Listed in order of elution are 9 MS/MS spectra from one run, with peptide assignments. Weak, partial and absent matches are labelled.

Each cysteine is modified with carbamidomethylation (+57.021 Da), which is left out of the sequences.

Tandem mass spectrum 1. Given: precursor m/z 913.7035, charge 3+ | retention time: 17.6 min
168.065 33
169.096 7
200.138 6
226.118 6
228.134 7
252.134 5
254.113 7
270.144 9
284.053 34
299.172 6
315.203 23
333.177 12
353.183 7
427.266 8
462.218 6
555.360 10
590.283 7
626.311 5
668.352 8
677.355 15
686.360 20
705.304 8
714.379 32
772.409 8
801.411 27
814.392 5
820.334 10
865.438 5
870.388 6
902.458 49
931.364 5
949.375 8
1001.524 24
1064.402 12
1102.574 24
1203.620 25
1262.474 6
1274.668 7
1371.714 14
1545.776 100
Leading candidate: KNLAKPGVTS(ph)TSDS(ph)EDEDDQEGEK 0.20 / KNLAKPGVTSTS(ph)DS(ph)EDEDDQEGEK 0.20 / KNLAKPGVT(ph)STSDS(ph)EDEDDQEGEK 0.15 / KNLAKPGVTST(ph)SDS(ph)EDEDDQEGEK 0.10 / other 0.35
Matched peaks for the leading candidate: b2-NH3 226.118, y3 333.177, b4 427.266, y4 462.218, b5 555.360, y5 590.283, y6 705.304, y7 820.334, y8-H2O 931.364, y8 949.375, y9 1064.402, y11-H3PO4 1262.474

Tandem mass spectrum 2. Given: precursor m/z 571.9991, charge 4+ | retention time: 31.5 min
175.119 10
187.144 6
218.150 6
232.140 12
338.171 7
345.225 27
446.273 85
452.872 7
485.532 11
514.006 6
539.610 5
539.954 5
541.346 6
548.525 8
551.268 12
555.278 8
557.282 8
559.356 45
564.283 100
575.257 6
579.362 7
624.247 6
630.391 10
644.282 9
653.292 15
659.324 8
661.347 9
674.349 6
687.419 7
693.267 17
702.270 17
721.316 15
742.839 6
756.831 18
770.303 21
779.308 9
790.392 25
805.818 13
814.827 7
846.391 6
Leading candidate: DAS(ph)PGRGSHSQSSS(ph)PGALTLGR 0.45 / DAS(ph)PGRGSHSQSS(ph)SPGALTLGR 0.10 / DASPGRGSHS(ph)QSSS(ph)PGALTLGR 0.10 / DASPGRGS(ph)HSQSSS(ph)PGALTLGR 0.10 / other 0.25
Matched peaks for the leading candidate: y1 175.119, y2 232.140, y3 345.225, y4 446.273, y5-H2O 541.346, y5 559.356, b12-H3PO4++ 575.257, b12++ 624.247, y6 630.391, y7 687.419, b14-H3PO4++ 702.270, b16-H3PO4++ 779.308, b17-H3PO4++ 814.827

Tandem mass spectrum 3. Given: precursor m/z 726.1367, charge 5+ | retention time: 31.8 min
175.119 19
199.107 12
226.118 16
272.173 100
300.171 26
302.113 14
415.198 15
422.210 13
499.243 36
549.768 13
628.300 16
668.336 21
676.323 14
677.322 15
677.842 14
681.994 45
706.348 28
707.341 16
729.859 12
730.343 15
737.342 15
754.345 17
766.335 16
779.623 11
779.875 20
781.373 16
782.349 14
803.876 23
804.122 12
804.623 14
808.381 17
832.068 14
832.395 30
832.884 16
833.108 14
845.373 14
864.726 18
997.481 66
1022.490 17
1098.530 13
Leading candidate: IWDPTPSHT(ph)PAGAATPGRGDTPGHATPGHGGATSSAR 0.35 / IWDPT(ph)PSHTPAGAATPGRGDTPGHATPGHGGATSSAR 0.25 / IWDPTPSHTPAGAAT(ph)PGRGDTPGHATPGHGGATSSAR 0.20 / IWDPTPS(ph)HTPAGAATPGRGDTPGHATPGHGGATSSAR 0.15
Source protein: Splicing factor 3B subunit 1 (Sf3b1, Q99NB9) | Protein's organism: Mus musculus
Matched peaks for the leading candidate: y1 175.119, internal-PT 199.107, internal-PAG 226.118, a2 272.173, b2 300.171, internal-WD 302.113, b3 415.198, y9++ 422.210, y11++ 499.243, y12++ 549.768, y22+++ 681.994, y8 706.348, y17++ 781.373, y11 997.481, y22++ 1022.490, y12 1098.530

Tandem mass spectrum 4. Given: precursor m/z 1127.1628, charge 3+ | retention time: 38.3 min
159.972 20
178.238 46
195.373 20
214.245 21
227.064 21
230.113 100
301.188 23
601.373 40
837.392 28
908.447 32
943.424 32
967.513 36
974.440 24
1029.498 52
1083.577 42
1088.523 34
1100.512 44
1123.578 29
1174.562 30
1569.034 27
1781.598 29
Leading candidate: SAAVLEEHAQEDTAQETHLSS(ph)PAES(ph)PQKTK 0.55 / other 0.45
Matched peaks: b3 230.113, y5++ 301.188, y5 601.373, b9 908.447, y9-H3PO4 967.513, b18++ 974.440

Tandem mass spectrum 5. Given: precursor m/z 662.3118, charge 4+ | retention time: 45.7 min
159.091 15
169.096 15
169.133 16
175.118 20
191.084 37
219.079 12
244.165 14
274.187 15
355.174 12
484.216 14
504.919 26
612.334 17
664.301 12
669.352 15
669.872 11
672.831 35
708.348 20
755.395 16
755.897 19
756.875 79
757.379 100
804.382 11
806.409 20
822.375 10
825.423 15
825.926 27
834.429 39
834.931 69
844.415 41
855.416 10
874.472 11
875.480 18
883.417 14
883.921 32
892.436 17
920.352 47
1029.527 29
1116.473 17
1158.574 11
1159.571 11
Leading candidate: ETS(ph)PTRGEPVPAWEGKSPEQEVR 0.80 / ETSPT(ph)RGEPVPAWEGKSPEQEVR 0.10 / ET(ph)SPTRGEPVPAWEGKSPEQEVR 0.10
Source protein: Microtubule-associated protein 1A (Map1a, Q9QYR6) | Protein's organism: Mus musculus
Matched peaks for the leading candidate: W immonium 159.091, internal-PA 169.096, y1 175.118, y2 274.187, internal-PAW 355.174, internal-PAWE 484.216, y13+++ 504.919, y11++ 672.831, y12++ 708.348, y13++ 756.875, y6 757.379, y14++ 806.409, y7 844.415, b8-H2O 920.352, y9 1029.527, b10-H2O 1116.473, y10 1158.574, y21-H3PO4++ 1159.571

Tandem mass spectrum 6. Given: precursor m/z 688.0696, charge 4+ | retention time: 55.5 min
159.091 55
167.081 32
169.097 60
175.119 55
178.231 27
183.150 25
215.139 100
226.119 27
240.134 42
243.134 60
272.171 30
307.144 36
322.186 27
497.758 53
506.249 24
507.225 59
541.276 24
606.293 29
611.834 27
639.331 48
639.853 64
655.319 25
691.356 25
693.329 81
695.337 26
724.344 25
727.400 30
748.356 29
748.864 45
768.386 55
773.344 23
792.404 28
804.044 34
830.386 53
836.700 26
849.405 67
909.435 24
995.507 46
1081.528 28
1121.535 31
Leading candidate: LEPAASSLS(ph)PDHKNMEIGVSVAECK 0.60 / LEPAASS(ph)LSPDHKNMEIGVSVAECK 0.15 / LEPAAS(ph)SLSPDHKNMEIGVSVAECK 0.10
Source protein: PALM2-AKAP2 fusion protein (Pakap, O54931) | Protein's organism: Mus musculus
Matched peaks for the leading candidate: a2 215.139, internal-PAA 240.134, b2 243.134, y2 307.144, y4 507.225, y5 606.293, y6 693.329, y13-NH3++ 724.344, b21+++ 748.356, y7 792.404, y22+++ 804.044, y8 849.405

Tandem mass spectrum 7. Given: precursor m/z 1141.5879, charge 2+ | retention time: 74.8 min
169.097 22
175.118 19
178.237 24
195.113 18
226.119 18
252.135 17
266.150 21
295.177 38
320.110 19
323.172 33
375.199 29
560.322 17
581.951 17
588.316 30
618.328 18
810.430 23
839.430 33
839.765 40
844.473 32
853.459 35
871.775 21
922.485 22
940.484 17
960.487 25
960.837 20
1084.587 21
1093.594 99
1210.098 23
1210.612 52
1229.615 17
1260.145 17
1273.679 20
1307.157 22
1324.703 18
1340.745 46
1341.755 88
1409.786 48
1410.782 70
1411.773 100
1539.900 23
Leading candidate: LTMGMLKS(ph)PNTAILIKDEAR 0.90
Source protein: SRC kinase signaling inhibitor 1 (Srcin1, Q9QWI6) | Protein's organism: Mus musculus
Matched peaks: y1 175.118, y3 375.199, y5 618.328, y7 844.473, y16++ 940.484, y17-NH3++ 960.487, y12 1340.745, y13-H3PO4 1409.786, y13-H3PO4 iso1 1410.782

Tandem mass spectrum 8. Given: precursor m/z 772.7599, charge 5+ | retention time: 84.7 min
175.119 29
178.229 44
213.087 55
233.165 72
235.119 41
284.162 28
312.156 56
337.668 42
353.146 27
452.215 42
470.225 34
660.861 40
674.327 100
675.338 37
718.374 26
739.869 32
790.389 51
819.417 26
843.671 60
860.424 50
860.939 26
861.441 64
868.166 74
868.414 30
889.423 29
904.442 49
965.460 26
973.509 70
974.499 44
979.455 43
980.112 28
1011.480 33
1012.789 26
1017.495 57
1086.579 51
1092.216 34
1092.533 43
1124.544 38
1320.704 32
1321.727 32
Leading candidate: FLPDVS(ph)APPPEEPHSDSEGAGSGAQPHLLSVPELCR 0.25 / FLPDVSAPPPEEPHSDS(ph)EGAGSGAQPHLLSVPELCR 0.15 / FLPDVSAPPPEEPHS(ph)DSEGAGSGAQPHLLSVPELCR 0.15 / other 0.45
Matched peaks for the leading candidate: y1 175.119, a2 233.165, internal-SVP 284.162, internal-PDV 312.156, y5++ 337.668, y11++ 660.861, y5 674.327, y7 860.424, y16++ 860.939, y8 973.509, y29+++ 1017.495, y9 1086.579, y11 1320.704

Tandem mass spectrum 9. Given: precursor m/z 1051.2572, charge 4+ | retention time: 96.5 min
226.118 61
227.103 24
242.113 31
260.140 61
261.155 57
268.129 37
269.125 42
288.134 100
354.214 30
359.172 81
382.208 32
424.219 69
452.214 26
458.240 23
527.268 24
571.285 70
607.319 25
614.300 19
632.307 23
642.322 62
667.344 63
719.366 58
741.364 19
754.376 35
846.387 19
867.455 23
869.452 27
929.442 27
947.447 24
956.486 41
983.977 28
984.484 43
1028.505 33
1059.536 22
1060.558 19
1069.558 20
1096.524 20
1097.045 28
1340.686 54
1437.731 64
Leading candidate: TWAVSSVDTVLSPTSPGNLPQPESFS(ph)PPSSISNIAFYNK 0.35 / TWAVSSVDTVLS(ph)PTSPGNLPQPESFSPPSSISNIAFYNK 0.20 / TWAVSSVDTVLSPTSPGNLPQPES(ph)FSPPSSISNIAFYNK 0.20 / TWAVSSVDTVLSPTS(ph)PGNLPQPESFSPPSSISNIAFYNK 0.10
Source protein: Protein TANC2 (Tanc2, A2A690) | Protein's organism: Mus musculus
Matched peaks for the leading candidate: internal-PQ 226.118, internal-PE 227.103, internal-SPG 242.113, a2 260.140, y2 261.155, internal-PGN 269.125, b2 288.134, b3 359.172, internal-PGNL 382.208, y3 424.219, internal-PQPE 452.214, b4 458.240, b5-H2O 527.268, y4 571.285, internal-PGNLPQ 607.319, b6-H2O 614.300, b6 632.307, y5 642.322, y13++ 719.366, y7 869.452, b9-H2O 929.442, b9 947.447, y8 956.486, y18-H3PO4++ 983.977, y18-H3PO4++ iso1 984.484, b10-H2O 1028.505, y9 1069.558, y20-H3PO4++ 1096.524, y12 1340.686, y13 1437.731

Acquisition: The sample is from Mus musculus. Experimental condition: strain: C57; material: sensorimotor cortex homogenate; treatment: alpha-synuclein preformed fibrils; time: 3 months post-injection; extract: phosphopeptide enrichment (PolyMAC). Cleavage enzyme: trypsin. Instrument: Orbitrap Fusion Lumos; fragmentation: HCD.